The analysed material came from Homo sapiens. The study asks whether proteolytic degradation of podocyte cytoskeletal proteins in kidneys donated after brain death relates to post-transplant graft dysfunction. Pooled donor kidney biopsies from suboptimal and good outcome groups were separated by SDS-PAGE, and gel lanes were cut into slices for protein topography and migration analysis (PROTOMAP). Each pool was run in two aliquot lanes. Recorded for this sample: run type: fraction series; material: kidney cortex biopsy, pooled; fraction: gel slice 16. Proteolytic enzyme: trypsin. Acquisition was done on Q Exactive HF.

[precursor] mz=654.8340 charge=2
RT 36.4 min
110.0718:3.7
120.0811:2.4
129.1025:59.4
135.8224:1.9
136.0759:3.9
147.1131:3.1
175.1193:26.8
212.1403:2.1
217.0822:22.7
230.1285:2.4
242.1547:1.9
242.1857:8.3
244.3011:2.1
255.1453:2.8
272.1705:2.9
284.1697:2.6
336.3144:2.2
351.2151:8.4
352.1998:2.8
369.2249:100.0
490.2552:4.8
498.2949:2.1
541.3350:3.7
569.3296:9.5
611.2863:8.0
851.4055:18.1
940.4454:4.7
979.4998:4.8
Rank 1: SEIKGFYDPPR
ID confidence: 99%
Molecular formula: C60H89N15O18
Calculated monoisotopic mass: 1307.6510 Da
Precursor mass error: +1.9 ppm
Share of listed intensity explained: 67%
Cleavages seen: 6 of 10
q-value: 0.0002
Protein match: Heterogeneous nuclear ribonucleoprotein H3 (HNRNPH3, P31942)
Peak labels:
mz,ion
175.1193,y1
272.1705,y2
369.2249,y3
851.4055,y7
979.4998,y8
490.2552,y8(2+)
217.0822,b2
940.4454,b8
255.1453,y2-17
351.2151,y3-18
352.1998,y3-17
242.1857,internal IK
120.0811,immonium F
136.0759,immonium Y